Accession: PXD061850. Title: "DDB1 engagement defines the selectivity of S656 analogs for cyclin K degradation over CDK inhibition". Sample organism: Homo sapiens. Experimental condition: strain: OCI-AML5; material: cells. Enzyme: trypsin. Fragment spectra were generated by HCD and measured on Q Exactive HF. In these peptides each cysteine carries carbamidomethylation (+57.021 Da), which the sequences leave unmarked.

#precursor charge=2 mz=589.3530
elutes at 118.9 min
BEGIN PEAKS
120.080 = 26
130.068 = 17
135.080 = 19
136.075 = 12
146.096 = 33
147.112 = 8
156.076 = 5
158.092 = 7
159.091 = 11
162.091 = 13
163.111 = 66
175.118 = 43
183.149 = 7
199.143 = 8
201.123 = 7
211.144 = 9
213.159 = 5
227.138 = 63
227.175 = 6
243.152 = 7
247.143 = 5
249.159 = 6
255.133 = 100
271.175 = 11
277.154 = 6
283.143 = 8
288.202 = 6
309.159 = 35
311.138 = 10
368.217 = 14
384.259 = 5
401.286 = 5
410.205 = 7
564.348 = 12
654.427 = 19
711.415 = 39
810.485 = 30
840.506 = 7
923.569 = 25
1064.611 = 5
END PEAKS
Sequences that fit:
- (+26.02)-LDIVFYLLR | 75%
- other | 25%
Observed mass: 1176.691 Da
Peak assignments:
BEGIN PEAKS
120.080 = 26 F immonium
130.068 = 17 n/a
135.080 = 19 n/a
136.075 = 12 Y immonium
146.096 = 33 n/a
147.112 = 8 n/a
156.076 = 5 n/a
158.092 = 7 y1-NH3+
159.091 = 11 n/a
162.091 = 13 n/a
163.111 = 66 n/a
175.118 = 43 y1+
183.149 = 7 n/a
199.143 = 8 n/a
201.123 = 7 n/a
211.144 = 9 n/a
213.159 = 5 internal IV
227.138 = 63 a2+
227.175 = 6 internal LL
243.152 = 7 n/a
247.143 = 5 internal VF
249.159 = 6 internal YL-CO
255.133 = 100 b2+
271.175 = 11 y2-NH3+
277.154 = 6 internal YL
283.143 = 8 internal FY-CO
288.202 = 6 y2+
309.159 = 35 n/a
311.138 = 10 internal FY
368.217 = 14 b3+
384.259 = 5 y3-NH3+
401.286 = 5 y3+
410.205 = 7 internal VFY
564.348 = 12 y4+
654.427 = 19 n/a
711.415 = 39 y5+
810.485 = 30 y6+
840.506 = 7 n/a
923.569 = 25 y7+
1064.611 = 5 n/a
END PEAKS